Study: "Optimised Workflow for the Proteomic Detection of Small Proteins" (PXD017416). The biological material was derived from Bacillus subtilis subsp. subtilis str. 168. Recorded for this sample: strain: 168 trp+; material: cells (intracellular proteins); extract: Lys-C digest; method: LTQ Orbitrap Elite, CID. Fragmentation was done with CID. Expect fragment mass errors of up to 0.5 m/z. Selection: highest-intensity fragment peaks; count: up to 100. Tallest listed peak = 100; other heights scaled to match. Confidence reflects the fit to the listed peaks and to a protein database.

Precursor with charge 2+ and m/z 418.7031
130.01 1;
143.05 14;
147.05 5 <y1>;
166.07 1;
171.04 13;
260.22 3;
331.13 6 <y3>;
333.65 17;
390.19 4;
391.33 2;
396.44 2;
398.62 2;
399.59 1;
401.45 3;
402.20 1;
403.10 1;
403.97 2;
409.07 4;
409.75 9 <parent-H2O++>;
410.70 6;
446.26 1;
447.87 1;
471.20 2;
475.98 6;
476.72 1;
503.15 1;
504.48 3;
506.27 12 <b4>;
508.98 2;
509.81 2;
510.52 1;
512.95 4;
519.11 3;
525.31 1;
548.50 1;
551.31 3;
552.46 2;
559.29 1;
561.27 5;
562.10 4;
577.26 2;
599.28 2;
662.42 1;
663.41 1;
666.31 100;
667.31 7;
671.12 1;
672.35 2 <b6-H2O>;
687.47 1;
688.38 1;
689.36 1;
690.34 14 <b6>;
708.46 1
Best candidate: QMMDALK, 98%
Modified residues: none
Molecular formula: C34H61N9O11S2
Monoisotopic mass: 835.3932 Da
Precursor error: -1.8 ppm
Intensity explained: 17%
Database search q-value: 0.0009
Order taken from the database: Q1-D4, A5-L6